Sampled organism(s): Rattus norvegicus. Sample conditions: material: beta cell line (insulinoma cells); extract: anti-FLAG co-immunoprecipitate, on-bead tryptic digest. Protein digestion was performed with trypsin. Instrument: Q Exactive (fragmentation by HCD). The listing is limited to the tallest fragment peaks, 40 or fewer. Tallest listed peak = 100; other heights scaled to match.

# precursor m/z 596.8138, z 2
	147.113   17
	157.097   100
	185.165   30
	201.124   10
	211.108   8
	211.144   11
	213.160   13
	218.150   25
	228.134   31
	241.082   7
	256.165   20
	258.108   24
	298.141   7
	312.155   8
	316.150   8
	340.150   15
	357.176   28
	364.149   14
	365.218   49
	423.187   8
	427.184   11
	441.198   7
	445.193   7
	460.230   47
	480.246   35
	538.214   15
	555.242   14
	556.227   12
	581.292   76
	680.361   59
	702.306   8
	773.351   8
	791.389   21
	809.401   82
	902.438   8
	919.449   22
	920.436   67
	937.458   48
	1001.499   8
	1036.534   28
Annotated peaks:
y1 +K 147.113
y2 +A 218.150
y3 +F 365.218
y4 +D 480.246
y5 +T 581.292
y6 +V 680.361
y7 +E 809.401
y8 +Q 937.458
y9 +V 1036.534
b1 +[Carbamyl]-L 157.097
b2 +V 256.165
y2-NH3 201.124
y7-H2O 791.389
y8-H2O 919.449
y8-NH3 920.436
y8-H2O 2+ 460.230
int(VQ) 228.134
int(QE) 258.108
int(VTD-H2O) 298.141
int(VTD) 316.150
int(VQE) 357.176
int(TDF) 364.149
int(EVTD) 445.193
Possible sequences:
- [Carbamyl]-LVQEVTDFAK	strong
Chemical formula: C53H85N13O18 | Calculated mass: 1191.6136 Da | Protein's organism: Rattus norvegicus | Measured neutral mass: 1191.613 Da | Order not fixed by the main ion series: none